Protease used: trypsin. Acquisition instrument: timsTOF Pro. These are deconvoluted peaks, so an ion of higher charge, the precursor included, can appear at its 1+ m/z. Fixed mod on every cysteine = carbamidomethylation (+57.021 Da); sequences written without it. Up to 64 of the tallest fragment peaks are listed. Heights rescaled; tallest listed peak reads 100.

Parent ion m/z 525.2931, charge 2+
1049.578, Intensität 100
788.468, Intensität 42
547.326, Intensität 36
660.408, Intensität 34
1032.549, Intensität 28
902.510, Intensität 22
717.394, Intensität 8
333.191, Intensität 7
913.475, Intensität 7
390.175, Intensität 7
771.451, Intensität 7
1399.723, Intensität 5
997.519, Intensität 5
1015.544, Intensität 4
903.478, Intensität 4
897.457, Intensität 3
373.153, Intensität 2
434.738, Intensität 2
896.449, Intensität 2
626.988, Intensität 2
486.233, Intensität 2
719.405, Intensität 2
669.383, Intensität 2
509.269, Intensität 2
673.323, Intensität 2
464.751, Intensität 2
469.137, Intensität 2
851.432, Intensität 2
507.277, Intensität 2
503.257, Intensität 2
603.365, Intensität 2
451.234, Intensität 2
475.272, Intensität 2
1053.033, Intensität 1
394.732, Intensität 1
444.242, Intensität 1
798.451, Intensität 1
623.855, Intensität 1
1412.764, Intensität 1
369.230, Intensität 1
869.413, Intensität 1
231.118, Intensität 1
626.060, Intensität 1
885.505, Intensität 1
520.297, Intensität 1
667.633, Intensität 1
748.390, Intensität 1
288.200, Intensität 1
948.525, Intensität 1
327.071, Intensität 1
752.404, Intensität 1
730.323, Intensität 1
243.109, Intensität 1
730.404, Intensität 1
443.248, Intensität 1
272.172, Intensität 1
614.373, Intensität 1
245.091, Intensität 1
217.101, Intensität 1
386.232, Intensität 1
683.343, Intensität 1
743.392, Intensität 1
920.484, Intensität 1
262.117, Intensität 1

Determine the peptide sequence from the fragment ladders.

In neutral form, the 2+ precursor at m/z 525.2931 has a mass of 1048.572 Da.

y series from the C-terminal end, starting value H2O + H+ (19.018):
y2 333.191: +314.173 = maybe K + W; order not shown
y? 547.326: +214.135 = maybe L/I + T; order not shown
y? 660.408: +113.082 = L/I
y? 788.468: +128.060 = Q
y? 902.510: +114.042 = N
What remains between the final y ion and the whole peptide (MH+)? 147.07 = F

b series, N-terminal end first, starting from the mass of a proton (1.007):
b2 262.117: +261.110 = maybe F + N; order not shown
b3 390.175: +128.058 = Q
b4 503.257: +113.082 = L/I
b? 717.394: +214.137 = maybe L/I + T; order not shown
b? 903.478: +186.084 = W
Whole peptide (MH+, less water) minus the last b ion: 128.09 = K

These singly charged ions give only part of the sequence: FNQL(214.137 Da)WK. L = Leu or Ile.

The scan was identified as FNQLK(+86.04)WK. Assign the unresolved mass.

214.137 = K(+86.04) (calculated 214.132)
Total: 1048.571 Da calculated, 1048.572 Da from the precursor.

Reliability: probable
Annotation:
| m/z | ion |
|---|---|
| 333.191 | y2+ +WK |
| 547.326 | y3+ +K(+86.04) |
| 660.408 | y4+ +L |
| 788.468 | y5+ +Q |
| 394.732 | y5++ |
| 902.510 | y6+ +N |
| 262.117 | b2+ +FN |
| 390.175 | b3+ +Q |
| 503.257 | b4+ +L |
| 717.394 | b5+ +K(+86.04) |
| 903.478 | b6+ +W |
| 771.451 | y5-NH3+ |
| 443.248 | y6-NH3++ |
| 245.091 | b2-NH3+ |
| 373.153 | b3-NH3+ |
| 486.233 | b4-NH3+ |
| 1049.578 | parent+ |
| 243.109 | int(NQ) |